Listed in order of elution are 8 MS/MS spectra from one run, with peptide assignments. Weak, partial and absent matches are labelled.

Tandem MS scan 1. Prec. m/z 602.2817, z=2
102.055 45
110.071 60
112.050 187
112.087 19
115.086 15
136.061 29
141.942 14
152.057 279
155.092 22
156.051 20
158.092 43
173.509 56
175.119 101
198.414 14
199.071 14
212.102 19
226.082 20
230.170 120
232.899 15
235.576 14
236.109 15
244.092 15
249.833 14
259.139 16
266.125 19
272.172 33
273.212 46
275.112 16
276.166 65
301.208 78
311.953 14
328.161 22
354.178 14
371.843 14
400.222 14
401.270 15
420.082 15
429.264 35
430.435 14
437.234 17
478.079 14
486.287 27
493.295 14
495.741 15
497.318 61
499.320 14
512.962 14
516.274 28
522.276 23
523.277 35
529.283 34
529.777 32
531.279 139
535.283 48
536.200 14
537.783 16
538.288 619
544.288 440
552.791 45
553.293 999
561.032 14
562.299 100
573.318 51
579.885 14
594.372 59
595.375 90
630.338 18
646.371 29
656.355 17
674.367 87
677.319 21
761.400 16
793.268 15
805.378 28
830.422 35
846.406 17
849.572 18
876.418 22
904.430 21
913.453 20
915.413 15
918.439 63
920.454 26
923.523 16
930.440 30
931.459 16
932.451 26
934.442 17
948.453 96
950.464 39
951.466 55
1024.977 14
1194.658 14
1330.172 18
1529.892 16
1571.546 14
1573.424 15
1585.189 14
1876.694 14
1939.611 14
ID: (tmt)-AQGSTSS(ph)TR (confidence 95%)
Precursor mass error: -0.6 ppm; Intensity explained: 34%
Marked peaks: {"112.087": "R-NH3 immonium", "158.092": "y1-NH3", "175.119": "y1", "230.170": "intact tag", "259.139": "y2-NH3", "273.212": "a1", "276.166": "y2", "301.208": "b1", "401.270": "a2", "429.264": "b2", "486.287": "b3", "553.293": "parent-H3PO4^2", "573.318": "b4", "646.371": "a5", "656.355": "b5-H2O", "674.367": "b5", "677.319": "y7-H3PO4", "761.400": "b6", "805.378": "y8-H3PO4", "830.422": "b7-H3PO4"}

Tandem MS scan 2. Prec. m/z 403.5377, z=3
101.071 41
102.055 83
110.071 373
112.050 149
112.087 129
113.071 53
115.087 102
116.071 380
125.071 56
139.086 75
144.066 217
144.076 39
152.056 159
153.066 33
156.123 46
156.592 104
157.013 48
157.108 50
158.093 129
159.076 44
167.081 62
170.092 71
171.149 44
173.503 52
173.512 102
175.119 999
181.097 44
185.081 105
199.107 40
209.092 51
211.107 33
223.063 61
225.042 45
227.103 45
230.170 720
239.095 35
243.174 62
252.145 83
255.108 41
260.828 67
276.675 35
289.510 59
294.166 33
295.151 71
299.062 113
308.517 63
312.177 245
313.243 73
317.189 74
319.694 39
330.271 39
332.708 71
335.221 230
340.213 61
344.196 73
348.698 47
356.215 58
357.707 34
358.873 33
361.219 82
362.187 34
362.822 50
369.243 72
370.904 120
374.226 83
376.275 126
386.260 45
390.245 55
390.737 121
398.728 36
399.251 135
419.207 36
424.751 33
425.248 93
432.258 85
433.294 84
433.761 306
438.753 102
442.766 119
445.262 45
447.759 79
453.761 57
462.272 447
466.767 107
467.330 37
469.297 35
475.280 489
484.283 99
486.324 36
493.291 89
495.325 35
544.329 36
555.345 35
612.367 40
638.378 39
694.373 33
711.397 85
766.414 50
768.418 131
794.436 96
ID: (ac)-TTS(ph)QK(tmt)HR (confidence 70%) or (ac)-TT(ph)SQK(tmt)HR (confidence 20%)
Marked peaks (first sequence): {"101.071": "Q immonium", "110.071": "H immonium", "112.087": "R-NH3 immonium", "116.071": "a1", "144.066": "b1", "156.592": "y2^2", "157.108": "y1-H2O", "158.093": "y1-NH3", "175.119": "y1", "227.103": "b2-H2O", "230.170": "intact tag", "294.166": "y2-H2O", "295.151": "y2-NH3", "312.177": "y2", "335.221": "y3^2", "390.737": "y4-NH3^2", "399.251": "y4^2", "433.761": "y5-H3PO4^2", "484.283": "y6-H3PO4^2"}

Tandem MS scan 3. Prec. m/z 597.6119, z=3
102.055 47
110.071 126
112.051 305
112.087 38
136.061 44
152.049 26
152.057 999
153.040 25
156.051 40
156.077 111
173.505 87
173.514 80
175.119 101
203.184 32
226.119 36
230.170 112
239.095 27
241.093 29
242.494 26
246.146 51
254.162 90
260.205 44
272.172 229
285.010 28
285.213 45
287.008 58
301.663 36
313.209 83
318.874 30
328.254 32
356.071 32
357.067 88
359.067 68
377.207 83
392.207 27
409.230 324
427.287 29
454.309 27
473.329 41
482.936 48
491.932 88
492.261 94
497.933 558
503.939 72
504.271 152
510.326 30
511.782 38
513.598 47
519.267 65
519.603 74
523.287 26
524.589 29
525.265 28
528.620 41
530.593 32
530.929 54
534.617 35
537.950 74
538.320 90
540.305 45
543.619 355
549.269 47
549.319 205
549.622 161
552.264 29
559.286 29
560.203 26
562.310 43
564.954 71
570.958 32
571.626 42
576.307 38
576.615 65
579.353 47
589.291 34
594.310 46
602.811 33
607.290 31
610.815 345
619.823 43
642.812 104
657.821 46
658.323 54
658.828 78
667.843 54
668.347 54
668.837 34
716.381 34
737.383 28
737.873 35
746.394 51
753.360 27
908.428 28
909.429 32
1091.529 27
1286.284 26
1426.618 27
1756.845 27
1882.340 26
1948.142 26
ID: (tmt)-M(ox)PQPSSGRES(ph)PRH (confidence 80%) or (tmt)-M(ox)PQPS(ph)SGRESPRH (confidence 5%)
Marked peaks (first sequence): {"102.055": "E immonium", "110.071": "H immonium", "112.087": "R-NH3 immonium", "156.077": "y1", "230.170": "intact tag", "377.207": "b1", "392.207": "y3-NH3", "409.230": "y3", "538.320": "b3-CH4SO", "564.954": "parent-H3PO4^3", "607.290": "y5-H3PO4", "642.812": "b10-H3PO4^2", "658.828": "y12-H3PO4^2", "1091.529": "y10-H3PO4"}

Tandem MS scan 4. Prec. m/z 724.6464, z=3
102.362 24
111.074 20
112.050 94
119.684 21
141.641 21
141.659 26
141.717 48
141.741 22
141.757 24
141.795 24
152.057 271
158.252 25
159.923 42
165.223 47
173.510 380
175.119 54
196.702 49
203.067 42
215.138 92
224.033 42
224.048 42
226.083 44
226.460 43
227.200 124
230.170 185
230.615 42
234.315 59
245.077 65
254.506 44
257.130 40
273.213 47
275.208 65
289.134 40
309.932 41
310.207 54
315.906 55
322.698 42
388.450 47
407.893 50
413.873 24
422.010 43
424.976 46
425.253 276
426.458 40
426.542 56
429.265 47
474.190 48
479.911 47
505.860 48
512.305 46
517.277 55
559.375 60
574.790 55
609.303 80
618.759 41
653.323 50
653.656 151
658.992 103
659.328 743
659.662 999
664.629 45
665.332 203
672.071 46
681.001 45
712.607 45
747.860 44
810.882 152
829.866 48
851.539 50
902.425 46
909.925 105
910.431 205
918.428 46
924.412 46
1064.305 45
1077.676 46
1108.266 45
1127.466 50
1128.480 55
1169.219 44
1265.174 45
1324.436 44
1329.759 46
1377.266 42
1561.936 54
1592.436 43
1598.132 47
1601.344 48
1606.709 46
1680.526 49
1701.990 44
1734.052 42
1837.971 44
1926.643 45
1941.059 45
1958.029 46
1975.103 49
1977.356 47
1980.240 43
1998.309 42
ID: (tmt)-AQTNDS(ph)DS(ph)DTESK(tmt)R (confidence 60%) or (tmt)-AQT(ph)NDSDS(ph)DTESK(tmt)R (confidence 30%)
Marked peaks (first sequence): {"175.119": "y1", "230.170": "intact tag", "273.213": "a1", "310.207": "y3^2", "425.253": "y5^2", "429.265": "b2", "512.305": "b3-H2O", "517.277": "y7-H3PO4^2", "574.790": "y8-H3PO4^2"}

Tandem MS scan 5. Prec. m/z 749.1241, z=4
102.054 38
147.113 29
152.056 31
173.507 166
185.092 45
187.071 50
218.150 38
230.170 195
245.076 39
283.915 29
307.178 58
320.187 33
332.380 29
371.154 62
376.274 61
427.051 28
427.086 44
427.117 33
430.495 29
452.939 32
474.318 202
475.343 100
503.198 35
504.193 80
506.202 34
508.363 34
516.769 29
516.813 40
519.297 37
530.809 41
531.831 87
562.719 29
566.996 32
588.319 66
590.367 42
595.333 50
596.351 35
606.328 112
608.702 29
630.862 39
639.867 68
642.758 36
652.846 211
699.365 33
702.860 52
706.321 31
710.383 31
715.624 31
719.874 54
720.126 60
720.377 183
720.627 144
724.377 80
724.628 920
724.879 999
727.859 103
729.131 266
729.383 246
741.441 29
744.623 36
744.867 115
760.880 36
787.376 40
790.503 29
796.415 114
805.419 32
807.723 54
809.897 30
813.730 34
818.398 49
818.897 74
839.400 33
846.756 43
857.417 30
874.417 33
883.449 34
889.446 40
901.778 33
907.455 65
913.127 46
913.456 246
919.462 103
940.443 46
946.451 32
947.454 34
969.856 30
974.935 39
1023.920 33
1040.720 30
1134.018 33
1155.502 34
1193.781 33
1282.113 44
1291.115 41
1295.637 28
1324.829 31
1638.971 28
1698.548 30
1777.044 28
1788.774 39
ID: (tmt)-SGK(tmt)NSQEDSEDS(ph)EDK(tmt)DVK(tmt) (confidence 95%)
Precursor mass error: -0.4 ppm; Intensity explained: 46%
Marked peaks: {"102.054": "E immonium", "230.170": "intact tag", "376.274": "y1", "474.318": "y4^2", "475.343": "y2", "530.809": "b6^2", "531.831": "y5^2", "588.319": "DK(tmt)D internal", "590.367": "y3", "595.333": "b7^2", "596.351": "y6^2", "630.862": "y7-H3PO4^2", "652.846": "b8^2", "724.628": "parent-H3PO4^4", "724.879": "parent-H3PO4^4+i", "744.623": "parent-H2O^4", "744.867": "parent-NH3^4", "760.880": "b10^2", "796.415": "y10-H3PO4^2", "818.398": "b11^2", "818.897": "b11^2+i", "974.935": "b14-H3PO4^2", "1023.920": "b14^2"}

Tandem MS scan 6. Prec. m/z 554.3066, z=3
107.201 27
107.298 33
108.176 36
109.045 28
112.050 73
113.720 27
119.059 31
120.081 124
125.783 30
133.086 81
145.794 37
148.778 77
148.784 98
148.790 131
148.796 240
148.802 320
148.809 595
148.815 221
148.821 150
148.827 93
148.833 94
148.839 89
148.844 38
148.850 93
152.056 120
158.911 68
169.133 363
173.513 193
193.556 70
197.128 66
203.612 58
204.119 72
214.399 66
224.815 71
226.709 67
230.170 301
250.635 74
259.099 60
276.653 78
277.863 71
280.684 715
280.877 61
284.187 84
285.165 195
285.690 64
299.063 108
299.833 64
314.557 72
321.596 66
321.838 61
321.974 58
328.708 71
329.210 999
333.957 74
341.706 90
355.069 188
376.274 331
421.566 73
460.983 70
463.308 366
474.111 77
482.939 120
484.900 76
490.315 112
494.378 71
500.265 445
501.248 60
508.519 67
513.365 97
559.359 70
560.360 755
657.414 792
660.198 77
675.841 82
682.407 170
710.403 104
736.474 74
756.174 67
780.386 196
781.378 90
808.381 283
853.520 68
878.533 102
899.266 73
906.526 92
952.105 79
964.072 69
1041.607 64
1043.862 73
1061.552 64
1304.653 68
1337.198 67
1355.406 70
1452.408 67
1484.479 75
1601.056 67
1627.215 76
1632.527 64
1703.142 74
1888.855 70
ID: (tmt)-SNS(ph)PLPVPPSK(tmt) (confidence 90%) or (tmt)-S(ph)NSPLPVPPSK(tmt) (confidence 10%)
Precursor mass error: -1.4 ppm; Intensity explained: 39%
Marked peaks (first sequence): {"230.170": "intact tag", "280.684": "y3^2", "329.210": "y4^2", "376.274": "y1", "463.308": "y2", "500.265": "b3-H3PO4", "560.360": "y3", "657.414": "y4", "710.403": "b5-H3PO4", "780.386": "a5", "808.381": "b5", "906.526": "b7-H3PO4"}

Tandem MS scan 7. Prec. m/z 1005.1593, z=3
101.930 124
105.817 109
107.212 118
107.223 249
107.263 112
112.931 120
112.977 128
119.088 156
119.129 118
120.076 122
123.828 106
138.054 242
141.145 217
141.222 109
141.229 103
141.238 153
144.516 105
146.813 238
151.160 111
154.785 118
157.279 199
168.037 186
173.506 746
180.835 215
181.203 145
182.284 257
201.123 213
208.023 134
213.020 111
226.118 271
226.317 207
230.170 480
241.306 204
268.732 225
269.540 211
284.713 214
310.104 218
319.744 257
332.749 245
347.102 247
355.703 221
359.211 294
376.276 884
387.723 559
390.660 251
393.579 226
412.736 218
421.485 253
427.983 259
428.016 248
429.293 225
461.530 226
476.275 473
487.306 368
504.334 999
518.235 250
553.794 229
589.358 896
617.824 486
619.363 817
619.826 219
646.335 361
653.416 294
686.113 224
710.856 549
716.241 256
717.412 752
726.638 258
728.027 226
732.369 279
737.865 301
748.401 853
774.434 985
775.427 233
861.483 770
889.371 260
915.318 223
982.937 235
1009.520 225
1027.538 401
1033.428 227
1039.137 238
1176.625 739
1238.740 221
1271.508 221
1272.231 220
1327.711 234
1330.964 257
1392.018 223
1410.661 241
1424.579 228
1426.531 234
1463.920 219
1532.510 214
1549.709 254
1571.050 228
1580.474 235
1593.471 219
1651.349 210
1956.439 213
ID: (tmt)-M(ox)VIQGPSS(ph)PQGEAMVTDVLEDQK(tmt) (confidence 65%) or (tmt)-M(ox)VIQGPS(ph)SPQGEAMVTDVLEDQK(tmt) (confidence 30%)
Marked peaks (first sequence): {"230.170": "intact tag", "376.276": "y1", "476.275": "b2", "487.306": "y2-NH3", "504.334": "y2", "589.358": "b3", "619.363": "y3", "653.416": "b4-CH4SO", "717.412": "b4", "748.401": "y4", "774.434": "b5", "861.483": "y5", "1027.538": "b8-H3PO4", "1176.625": "y8"}

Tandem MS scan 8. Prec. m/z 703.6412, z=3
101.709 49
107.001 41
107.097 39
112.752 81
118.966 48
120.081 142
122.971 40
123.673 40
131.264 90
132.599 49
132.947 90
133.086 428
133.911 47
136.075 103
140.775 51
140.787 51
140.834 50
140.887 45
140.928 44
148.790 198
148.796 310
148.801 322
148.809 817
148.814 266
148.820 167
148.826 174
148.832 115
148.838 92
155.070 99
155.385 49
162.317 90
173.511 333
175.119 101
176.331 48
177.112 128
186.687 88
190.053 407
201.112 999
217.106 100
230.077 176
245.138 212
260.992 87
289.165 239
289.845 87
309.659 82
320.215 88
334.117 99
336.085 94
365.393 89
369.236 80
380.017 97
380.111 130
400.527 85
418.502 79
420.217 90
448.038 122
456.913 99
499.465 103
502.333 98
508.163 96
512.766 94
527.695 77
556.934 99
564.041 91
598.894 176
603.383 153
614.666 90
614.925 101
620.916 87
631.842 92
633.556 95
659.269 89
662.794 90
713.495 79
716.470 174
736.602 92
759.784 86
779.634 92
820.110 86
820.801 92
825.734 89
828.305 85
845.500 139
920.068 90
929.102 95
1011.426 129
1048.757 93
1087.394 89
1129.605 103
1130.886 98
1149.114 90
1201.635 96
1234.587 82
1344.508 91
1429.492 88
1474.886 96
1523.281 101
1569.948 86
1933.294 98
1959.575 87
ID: (ac)-M(ox)DNY(ph)ADLSDTELTTLLR (confidence 50%) or (ac)-M(ox)DNYADLS(ph)DTELTTLLR (confidence 25%) or (ac)-M(ox)DNYADLSDT(ph)ELTTLLR (confidence 10%)
Marked peaks (first sequence): {"136.075": "Y immonium", "175.119": "y1", "190.053": "b1", "502.333": "y4", "603.383": "y5", "716.470": "y6", "845.500": "y7"}

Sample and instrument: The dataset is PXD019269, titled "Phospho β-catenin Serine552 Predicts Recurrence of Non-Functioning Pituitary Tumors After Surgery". Organism of origin: Homo sapiens. Sample details: material: pituitary tumour tissue; clinical group: non-functioning pituitary tumour; extract: TiO2 phosphopeptide enrichment; tmt channels: non-invasive/non-recurrent (126), invasive (127, 129), recurrent (130); fraction: bRPLC fraction 3. Digested with trypsin. Instrument = LTQ Orbitrap; fragmentation = HCD.